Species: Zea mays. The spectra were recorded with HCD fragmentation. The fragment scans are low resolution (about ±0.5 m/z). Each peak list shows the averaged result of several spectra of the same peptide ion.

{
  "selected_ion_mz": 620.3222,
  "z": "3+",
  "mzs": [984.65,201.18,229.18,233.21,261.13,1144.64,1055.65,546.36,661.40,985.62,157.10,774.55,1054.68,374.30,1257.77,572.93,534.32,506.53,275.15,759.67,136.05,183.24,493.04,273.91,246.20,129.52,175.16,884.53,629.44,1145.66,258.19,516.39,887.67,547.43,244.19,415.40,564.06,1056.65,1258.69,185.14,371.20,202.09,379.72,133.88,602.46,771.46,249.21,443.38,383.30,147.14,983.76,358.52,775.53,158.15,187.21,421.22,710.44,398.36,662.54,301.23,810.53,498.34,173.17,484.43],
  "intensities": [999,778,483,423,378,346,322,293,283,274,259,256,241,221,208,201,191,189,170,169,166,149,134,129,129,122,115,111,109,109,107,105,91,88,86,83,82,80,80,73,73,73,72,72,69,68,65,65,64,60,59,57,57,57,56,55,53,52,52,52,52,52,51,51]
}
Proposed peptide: DLLPYLC[Carbamidomethyl]PILDYHAR
Estimated confidence: near certain, 99%
Runners-up: n/a
Molecular formula: C86H131N21O23S; Monoisotopic mass: 1857.9447 Da; Share of listed intensity explained: 61%
Peak labels: {"175.16": "y1+", "246.20": "y2+", "383.30": "y3+", "546.36": "y4+", "273.91": "y4++", "661.40": "y5+", "774.55": "y6+", "887.67": "y7+", "984.65": "y8+", "493.04": "y8++", "1144.64": "y9+", "572.93": "y9++", "1257.77": "y10+", "629.44": "y10++", "759.67": "y12++", "229.18": "b2+", "602.46": "b5+", "157.10": "y1-H2O+", "564.06": "y9-H2O++", "534.32": "b9-H2O++", "201.18": "a2+", "136.05": "immonium Y", "547.43": "y4+ 13C", "662.54": "y5+ 13C", "775.53": "y6+ 13C", "985.62": "y8+ 13C", "1145.66": "y9+ 13C", "1258.69": "y10+ 13C"}